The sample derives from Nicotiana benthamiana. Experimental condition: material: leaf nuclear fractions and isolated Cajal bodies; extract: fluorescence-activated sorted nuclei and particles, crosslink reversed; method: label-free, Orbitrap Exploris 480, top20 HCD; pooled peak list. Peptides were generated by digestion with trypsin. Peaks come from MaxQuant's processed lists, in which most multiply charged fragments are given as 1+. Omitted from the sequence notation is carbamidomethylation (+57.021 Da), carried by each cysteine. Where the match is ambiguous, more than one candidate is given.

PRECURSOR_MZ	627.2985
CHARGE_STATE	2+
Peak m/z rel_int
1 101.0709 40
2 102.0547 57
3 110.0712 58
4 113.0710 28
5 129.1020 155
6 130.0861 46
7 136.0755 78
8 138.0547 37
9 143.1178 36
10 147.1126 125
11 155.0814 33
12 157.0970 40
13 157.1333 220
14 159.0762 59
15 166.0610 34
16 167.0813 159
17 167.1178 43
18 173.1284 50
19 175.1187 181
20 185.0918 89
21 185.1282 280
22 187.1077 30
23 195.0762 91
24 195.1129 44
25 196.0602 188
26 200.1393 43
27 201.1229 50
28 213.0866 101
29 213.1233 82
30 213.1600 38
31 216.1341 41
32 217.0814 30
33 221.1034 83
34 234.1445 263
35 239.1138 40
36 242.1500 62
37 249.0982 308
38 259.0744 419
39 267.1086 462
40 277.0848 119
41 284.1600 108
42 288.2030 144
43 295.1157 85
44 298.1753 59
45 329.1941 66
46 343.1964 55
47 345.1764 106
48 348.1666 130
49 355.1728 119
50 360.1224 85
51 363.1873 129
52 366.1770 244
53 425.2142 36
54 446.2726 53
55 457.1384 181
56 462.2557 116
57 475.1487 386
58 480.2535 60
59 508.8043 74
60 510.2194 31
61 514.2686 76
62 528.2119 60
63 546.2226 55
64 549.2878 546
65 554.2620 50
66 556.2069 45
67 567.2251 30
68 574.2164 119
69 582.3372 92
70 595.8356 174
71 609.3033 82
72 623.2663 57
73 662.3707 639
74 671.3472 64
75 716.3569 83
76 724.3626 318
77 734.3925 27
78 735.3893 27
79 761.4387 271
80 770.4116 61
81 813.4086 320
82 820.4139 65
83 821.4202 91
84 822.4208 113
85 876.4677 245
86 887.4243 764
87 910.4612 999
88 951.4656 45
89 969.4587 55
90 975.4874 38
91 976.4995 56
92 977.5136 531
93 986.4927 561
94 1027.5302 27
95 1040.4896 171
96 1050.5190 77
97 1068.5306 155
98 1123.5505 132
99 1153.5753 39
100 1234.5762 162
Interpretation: EM[+15.9949]TDVLSVESK 99%
Molecular formula: C51H88N12O22S | Mass error: -2.6 ppm | Explained intensity: 33% | Neutral mass: 1252.582 Da
Peak annotations: 662.3707 = y6, 549.2878 = y5, 977.5136 = y9, 259.0744 = b2-18, 475.1487 = b4-18, 761.4387 = y7, 234.1445 = y2, 876.4677 = y8, 129.1020 = y1-18, 363.1873 = y3, 147.1126 = y1, 574.2164 = b5-18, 277.0848 = b2, 462.2557 = y4, 345.1764 = y3-18, 213.0866 = b2-64, 360.1224 = b3-18, 480.2535 = y9-18^2, 102.0547 = a1, 554.2620 = y10-17^2, 130.0861 = y1-17, 216.1341 = y2-18